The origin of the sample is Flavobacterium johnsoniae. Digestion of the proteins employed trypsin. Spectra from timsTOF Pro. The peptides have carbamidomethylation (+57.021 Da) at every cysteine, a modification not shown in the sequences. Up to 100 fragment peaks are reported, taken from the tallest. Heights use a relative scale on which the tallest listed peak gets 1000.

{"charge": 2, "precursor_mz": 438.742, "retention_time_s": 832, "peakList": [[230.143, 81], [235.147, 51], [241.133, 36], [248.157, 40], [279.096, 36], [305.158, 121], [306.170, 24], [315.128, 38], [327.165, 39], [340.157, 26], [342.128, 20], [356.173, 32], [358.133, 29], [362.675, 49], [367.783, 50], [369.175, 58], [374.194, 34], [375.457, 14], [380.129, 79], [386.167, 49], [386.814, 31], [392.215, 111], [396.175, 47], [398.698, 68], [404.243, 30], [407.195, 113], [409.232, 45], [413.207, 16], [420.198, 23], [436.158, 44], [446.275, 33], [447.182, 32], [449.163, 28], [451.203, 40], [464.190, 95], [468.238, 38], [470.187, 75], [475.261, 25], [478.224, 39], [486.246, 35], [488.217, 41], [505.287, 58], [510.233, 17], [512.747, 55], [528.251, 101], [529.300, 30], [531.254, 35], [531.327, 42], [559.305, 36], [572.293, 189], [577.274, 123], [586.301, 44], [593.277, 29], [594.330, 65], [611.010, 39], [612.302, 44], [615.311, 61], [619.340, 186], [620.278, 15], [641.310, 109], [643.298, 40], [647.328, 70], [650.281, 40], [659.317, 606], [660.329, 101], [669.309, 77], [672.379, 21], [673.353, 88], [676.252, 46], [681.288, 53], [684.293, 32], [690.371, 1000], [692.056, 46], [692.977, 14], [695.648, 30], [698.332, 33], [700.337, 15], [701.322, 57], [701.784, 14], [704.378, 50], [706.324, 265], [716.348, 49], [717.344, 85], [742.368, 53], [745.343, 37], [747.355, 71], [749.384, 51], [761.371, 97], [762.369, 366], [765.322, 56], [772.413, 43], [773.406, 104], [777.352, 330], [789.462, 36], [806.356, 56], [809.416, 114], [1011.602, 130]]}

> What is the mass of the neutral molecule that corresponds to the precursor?
875.469 Da; that is (m/z − 1.00728) times 2.

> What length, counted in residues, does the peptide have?
It has 9 residues.

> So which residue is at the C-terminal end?
Lysine, i.e. K.

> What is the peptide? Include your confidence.
SVANLSGTK
Est. probability: 99%
Other contenders: -

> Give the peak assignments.
248.157 (y2); 392.215 (y4); 505.287 (y5); 619.340 (y6); 690.371 (y7); 789.462 (y8); 572.293 (b6); 374.194 (y4-H2O); 672.379 (y7-H2O); 673.353 (y7-NH3); 772.413 (y8-NH3); 468.238 (b5-NH3); 612.302 (b7-NH3)

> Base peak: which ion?
Assignment for m/z 690.371: y7, i.e. the last 7 residues (ANLSGTK), charge 1+.